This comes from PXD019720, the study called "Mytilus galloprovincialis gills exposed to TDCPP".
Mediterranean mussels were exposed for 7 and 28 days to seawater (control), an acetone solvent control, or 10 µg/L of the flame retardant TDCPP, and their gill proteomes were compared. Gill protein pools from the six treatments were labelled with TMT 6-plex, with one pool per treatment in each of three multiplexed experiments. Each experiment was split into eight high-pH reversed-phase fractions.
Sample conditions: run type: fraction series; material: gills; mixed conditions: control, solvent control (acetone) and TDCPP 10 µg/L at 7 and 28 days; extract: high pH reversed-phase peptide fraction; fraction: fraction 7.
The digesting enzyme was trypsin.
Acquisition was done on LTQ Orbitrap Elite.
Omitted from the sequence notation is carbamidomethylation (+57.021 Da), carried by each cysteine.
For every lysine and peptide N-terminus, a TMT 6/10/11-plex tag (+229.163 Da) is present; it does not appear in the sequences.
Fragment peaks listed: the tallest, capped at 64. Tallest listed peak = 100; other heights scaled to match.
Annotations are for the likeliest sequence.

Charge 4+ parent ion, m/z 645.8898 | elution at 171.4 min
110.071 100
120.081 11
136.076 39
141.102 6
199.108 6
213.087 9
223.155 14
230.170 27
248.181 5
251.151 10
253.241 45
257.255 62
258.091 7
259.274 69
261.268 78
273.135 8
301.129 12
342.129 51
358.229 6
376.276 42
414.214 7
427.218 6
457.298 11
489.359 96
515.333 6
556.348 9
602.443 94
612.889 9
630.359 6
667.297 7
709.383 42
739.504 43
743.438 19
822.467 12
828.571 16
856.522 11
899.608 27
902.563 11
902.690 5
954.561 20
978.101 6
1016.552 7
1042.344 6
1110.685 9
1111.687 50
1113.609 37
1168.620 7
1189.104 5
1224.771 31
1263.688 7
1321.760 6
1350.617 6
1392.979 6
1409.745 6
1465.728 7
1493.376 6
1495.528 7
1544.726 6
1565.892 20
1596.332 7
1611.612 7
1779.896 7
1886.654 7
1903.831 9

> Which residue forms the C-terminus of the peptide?
K, that is, lysine.

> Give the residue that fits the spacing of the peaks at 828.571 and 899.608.
The separation is 71.037, consistent with alanine (A) at residue mass 71.037.

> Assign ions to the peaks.
110.07 = immonium H, 489.36 = y2, 602.44 = y3, 342.13 = int. PED, 1111.69 = b7, 739.50 = y4, 376.28 = y1, 136.08 = immonium Y, 1224.77 = b8, 230.17 = intact tag, 899.61 = b5, 1565.89 = b11, 828.57 = b4, 223.16 = int. HL-CO, 301.13 = int. YH, 902.56 = y5, 251.15 = int. HL, 213.09 = int. PD, 612.89 = b8 2+, 556.35 = b7 2+, 273.14 = int. YH-CO, 414.21 = int. LYH, 667.30 = int. PDLPED, 630.36 = y8 2+

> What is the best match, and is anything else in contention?
AKGLAPDLPEDLYHLIK 0.99

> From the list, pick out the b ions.
b4, b5, b7, b8 and b11.

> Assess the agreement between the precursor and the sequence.
m/z (calc) = 645.8897; error = +0.2 ppm.

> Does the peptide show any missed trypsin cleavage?
1, namely after K2.